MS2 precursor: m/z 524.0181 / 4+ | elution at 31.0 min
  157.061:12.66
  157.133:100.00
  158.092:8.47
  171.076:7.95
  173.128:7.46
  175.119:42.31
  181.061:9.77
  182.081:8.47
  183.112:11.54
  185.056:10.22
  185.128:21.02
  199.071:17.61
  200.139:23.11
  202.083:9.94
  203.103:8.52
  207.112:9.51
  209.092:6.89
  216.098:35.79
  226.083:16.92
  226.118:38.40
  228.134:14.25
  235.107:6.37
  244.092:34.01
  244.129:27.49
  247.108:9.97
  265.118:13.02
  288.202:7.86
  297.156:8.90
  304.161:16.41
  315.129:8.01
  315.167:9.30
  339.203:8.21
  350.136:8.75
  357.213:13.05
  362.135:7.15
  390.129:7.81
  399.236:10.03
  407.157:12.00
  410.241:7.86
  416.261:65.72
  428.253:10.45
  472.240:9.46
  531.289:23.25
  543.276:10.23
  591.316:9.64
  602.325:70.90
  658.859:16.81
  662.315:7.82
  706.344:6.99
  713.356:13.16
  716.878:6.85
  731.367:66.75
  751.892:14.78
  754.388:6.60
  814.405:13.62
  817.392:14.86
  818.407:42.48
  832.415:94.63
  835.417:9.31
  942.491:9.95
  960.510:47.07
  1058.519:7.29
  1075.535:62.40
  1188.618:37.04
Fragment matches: a_2 157.13 | y_1-NH3 158.09 | y_1 175.12 | b_2 185.13 | int. LN-CO 200.14 | int. YA-CO 207.11 | int. NE-CO 216.10 | int. NE-H2O 226.08 | int. LN 228.13 | int. YA 235.11 | int. NE 244.09 | int. DK 244.13 | y_2 288.20 | int. ADQ 315.13 | int. ADK 315.17 | int. YAD 350.14 | int. DKL 357.21 | y_3-NH3 399.24 | int. NEY 407.16 | y_3 416.26 | int. ADKL 428.25 | int. DKLD 472.24 | y_4 531.29 | y_5 602.33 | y_11++ 658.86 | b_6 662.32 | y_6-H2O 713.36 | y_6 731.37 | y_13++ 751.89 | y_7-H2O 814.41 | y_7 832.42 | y_8-H2O 942.49 | y_8 960.51 | y_9-NH3 1058.52 | y_9 1075.54 | y_10 1188.62
Proposed peptide: ALNEYADKLDKTEADQIR [0.99]
Mods: none; Calculated monoisotopic mass: 2092.0437 Da; Precursor error: -0.2 ppm; Intensity explained: 74%; Cleavages seen: 14 of 17; Organism: Madurella mycetomatis; Measured neutral mass: 2092.043 Da; Order not fixed by the main ion series: A1-L2, N3-Y5

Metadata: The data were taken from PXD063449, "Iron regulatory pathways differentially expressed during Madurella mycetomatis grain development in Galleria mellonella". The sample derives from Madurella mycetomatis. Recorded for this sample: strain: MM55; material: mycelia; treatment: iron limitation; time: 7 days; medium: iron-deplete yeast nitrogen base with glucose and glutamine, pH 6.5; extract: SDS lysate, FASP tryptic digest. Digestion of the proteins employed trypsin. Data were collected with HCD fragmentation on Q Exactive.